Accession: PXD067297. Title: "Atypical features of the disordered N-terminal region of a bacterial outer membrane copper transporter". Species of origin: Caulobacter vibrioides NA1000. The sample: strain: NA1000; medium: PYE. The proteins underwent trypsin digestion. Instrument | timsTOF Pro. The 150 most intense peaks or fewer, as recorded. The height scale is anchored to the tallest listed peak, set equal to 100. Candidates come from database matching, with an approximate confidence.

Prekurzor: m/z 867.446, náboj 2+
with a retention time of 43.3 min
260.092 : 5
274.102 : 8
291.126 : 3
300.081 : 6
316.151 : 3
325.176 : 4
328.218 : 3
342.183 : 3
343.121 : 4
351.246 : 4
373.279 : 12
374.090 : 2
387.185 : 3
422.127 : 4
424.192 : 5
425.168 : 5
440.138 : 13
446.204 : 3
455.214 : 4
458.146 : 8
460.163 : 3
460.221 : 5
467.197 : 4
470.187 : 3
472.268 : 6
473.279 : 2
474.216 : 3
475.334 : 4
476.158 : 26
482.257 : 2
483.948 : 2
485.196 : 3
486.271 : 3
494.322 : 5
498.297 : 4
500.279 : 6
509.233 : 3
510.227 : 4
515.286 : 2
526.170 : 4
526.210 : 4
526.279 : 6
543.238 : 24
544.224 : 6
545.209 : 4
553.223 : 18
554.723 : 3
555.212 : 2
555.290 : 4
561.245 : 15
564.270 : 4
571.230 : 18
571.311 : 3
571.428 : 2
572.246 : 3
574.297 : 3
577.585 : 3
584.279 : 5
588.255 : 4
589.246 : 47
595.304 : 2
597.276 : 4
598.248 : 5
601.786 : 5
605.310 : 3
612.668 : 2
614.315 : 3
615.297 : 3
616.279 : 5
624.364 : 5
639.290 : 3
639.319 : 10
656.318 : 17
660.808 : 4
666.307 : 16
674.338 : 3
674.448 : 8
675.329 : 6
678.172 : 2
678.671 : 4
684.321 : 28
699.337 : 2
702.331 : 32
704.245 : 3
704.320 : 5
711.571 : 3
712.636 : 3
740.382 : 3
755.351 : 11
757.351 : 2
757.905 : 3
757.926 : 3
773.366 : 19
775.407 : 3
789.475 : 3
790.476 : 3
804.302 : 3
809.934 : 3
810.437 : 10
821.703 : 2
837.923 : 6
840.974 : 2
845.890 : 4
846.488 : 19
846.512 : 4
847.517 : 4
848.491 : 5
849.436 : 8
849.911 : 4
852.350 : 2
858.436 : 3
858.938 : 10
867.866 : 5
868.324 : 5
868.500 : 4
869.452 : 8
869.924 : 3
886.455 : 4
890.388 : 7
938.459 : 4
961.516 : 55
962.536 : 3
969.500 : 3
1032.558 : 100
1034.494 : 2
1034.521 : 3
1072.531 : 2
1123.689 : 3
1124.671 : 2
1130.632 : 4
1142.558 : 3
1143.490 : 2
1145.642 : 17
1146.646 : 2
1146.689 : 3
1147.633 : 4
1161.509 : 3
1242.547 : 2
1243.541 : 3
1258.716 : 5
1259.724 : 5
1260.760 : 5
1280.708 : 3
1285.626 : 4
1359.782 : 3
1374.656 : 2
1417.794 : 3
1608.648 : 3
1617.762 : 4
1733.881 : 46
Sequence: DSN[Deamidated]GTLLADGDTVTLIK, highly likely
Modified residues: deamidation on N3
Explained intensity: 50%
Cleavages seen: 11 of 16
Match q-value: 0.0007
Protein match: Alkylphosphonate utilization operon protein PhnA (CCNA_03100, A0A0H3CBE6)
Protein's organism: Caulobacter vibrioides
Neutral mass: 1732.877 Da
Annotation: 274.102 N[Deamidated]GT internal; 300.081 b3-H2O; 316.151 DTV internal; 373.279 y3; 387.185 N[Deamidated]GTL internal; 458.146 b5-H2O; 476.158 b5; 571.230 b6-H2O; 589.246 b6; 674.338 a7; 674.448 y6; 684.321 b7-H2O; 702.331 b7; 755.351 b8-H2O; 757.905 y15-NH3²⁺; 773.366 b8; 789.475 y7; 809.934 y16²⁺; 846.488 y8; 858.436 parent-H2O²⁺; 858.938 parent-NH3²⁺; 961.516 y9; 1032.558 y10; 1143.490 b12-H2O; 1145.642 y11; 1146.646 y11 isotope; 1161.509 b12; 1242.547 b13-H2O; 1243.541 b13-NH3; 1258.716 y12; 1259.724 y12 isotope; 1359.782 y13; 1733.881 parent